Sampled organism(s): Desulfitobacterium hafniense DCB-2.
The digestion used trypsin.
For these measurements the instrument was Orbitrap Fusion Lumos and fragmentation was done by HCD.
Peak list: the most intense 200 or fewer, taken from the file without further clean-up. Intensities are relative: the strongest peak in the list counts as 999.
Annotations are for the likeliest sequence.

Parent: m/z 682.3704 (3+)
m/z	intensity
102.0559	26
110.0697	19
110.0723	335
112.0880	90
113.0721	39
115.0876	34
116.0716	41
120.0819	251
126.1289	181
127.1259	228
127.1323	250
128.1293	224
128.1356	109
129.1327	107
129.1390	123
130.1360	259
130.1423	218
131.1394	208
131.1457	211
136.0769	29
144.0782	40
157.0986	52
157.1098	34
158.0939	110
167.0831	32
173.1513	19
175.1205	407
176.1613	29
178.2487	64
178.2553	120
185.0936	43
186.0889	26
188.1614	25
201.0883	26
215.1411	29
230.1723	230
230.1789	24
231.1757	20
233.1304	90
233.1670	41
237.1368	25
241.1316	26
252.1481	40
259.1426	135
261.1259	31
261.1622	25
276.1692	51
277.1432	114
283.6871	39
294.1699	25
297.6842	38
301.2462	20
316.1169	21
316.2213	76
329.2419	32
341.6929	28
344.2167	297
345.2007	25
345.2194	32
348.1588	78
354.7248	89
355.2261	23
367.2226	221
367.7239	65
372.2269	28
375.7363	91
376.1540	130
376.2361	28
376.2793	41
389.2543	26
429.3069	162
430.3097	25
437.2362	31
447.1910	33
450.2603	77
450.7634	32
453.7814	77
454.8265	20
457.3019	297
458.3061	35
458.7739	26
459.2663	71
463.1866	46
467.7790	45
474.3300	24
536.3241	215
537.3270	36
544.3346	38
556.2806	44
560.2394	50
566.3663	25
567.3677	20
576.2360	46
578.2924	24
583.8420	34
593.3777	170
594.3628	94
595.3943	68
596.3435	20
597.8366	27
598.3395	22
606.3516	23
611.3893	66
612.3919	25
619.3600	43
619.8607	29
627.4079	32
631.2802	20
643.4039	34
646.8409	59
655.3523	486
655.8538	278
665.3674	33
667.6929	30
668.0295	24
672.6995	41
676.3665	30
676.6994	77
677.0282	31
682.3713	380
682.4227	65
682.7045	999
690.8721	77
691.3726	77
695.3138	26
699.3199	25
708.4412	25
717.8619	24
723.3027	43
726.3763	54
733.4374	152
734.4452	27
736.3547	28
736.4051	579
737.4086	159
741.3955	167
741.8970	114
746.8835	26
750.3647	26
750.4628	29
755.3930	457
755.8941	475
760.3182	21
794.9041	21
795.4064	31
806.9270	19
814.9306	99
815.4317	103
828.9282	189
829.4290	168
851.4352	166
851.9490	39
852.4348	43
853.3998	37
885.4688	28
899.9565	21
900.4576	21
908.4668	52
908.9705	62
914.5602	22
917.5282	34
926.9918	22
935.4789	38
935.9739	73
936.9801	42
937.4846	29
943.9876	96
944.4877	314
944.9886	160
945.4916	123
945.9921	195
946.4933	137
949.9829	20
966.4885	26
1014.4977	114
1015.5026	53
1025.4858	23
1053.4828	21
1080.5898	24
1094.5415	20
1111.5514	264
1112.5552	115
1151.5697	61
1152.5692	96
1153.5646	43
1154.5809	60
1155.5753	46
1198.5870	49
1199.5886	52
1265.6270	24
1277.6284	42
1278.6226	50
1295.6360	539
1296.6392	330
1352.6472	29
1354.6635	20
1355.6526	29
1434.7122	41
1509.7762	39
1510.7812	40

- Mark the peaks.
  175.1205 y1 +R, 276.1692 y2 +T, 389.2543 y3 +I, 536.3241 y4 +F, 665.3674 y5 +E, 736.4051 y6 +A, 851.4352 y7 +D, 1014.4977 y8 +Y, 1111.5514 y9 +P, 556.2806 y9++, 1198.5870 y10 +S, 1295.6360 y11 +P, 726.3763 y12++ +R, 794.9041 y13++ +H, 344.2167 b1 +[TMT6plex]-N, 457.3019 b2 +I, 594.3628 b3 +H, 297.6842 b3++, 750.4628 b4 +R, 375.7363 b4++, 467.7790 b6++ +PS, 597.8366 b8++ +PY, 655.3523 b9++ +D, 690.8721 b10++ +A, 1509.7762 b11 +E, 755.3930 b11++, 828.9282 b12++ +F, 885.4688 b13++ +I, 157.1098 y1-H2O, 158.0939 y1-NH3, 259.1426 y2-NH3, 372.2269 y3-NH3, 1277.6284 y11-H2O, 1278.6226 y11-NH3, 1434.7122 y12-NH3, 717.8619 y12-NH3++, 733.4374 b4-NH3, 367.2226 b4-NH3++, 917.5282 b6-NH3, 458.7739 b6-H2O++, 459.2663 b6-NH3++, 646.8409 b9-NH3++, 746.8835 b11-NH3++, 926.9918 b14-H2O++, 316.2213 a1, 429.3069 a2, 566.3663 a3, 676.3665 precursor-H2O+++, 676.6994 precursor-NH3+++, 682.3713 precursor+++, 157.0986 int PS-CO, 167.0831 int PS-H2O, 185.0936 int PS, 201.0883 int AE, 215.1411 int IT, 233.1304 int PY-CO, 233.1670 int FI-CO, 261.1259 int PY, 261.1622 int FI, 294.1699 int HR, 316.1169 int DAE, 348.1588 int SPY, 376.1540 int PYD, 447.1910 int PYDA, 463.1866 int SPYD, 560.2394 int PSPYD, 576.2360 int PYDAE, 631.2802 int PSPYDA, 723.3027 int PYDAEF, 102.0559 E immonium, 110.0723 H immonium, 112.0880 R-NH3 immonium, 120.0819 F immonium, 136.0769 Y immonium, 230.1723 whole tag, 126.1289 tag reporter, 127.1259 tag reporter, 127.1323 tag reporter, 128.1293 tag reporter, 128.1356 tag reporter, 129.1327 tag reporter, 129.1390 tag reporter, 130.1360 tag reporter, 130.1423 tag reporter, 131.1394 tag reporter, 131.1457 tag reporter, 231.1757 whole tag 13C, 345.2194 b1 13C, 367.7239 b4-NH3++ 13C, 376.2361 b4++ 13C, 430.3097 a2 13C, 458.3061 b2 13C, 537.3270 y4 13C, 598.3395 b8++ 13C, 655.8538 b9++ 13C, 677.0282 precursor-NH3+++ 13C, 691.3726 b10++ 13C, 734.4452 b4-NH3 13C, 737.4086 y6 13C, 755.8941 b11++ 13C, 795.4064 y13++ 13C, 829.4290 b12++ 13C, 852.4348 y7 13C, 1015.5026 y8 13C, 1112.5552 y9 13C, 1199.5886 y10 13C, 1296.6392 y11 13C, 1510.7812 b11 13C

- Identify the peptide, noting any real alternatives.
  [TMT6plex]-NIHRPSPYDAEFITR [0.99]

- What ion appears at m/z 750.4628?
  The annotation at m/z 750.4628 is b4, which stands for the first 4 residues (NIHR), charge 1+.

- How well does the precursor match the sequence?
  The theoretical m/z is 682.3637, which gives an error of +9.8 ppm.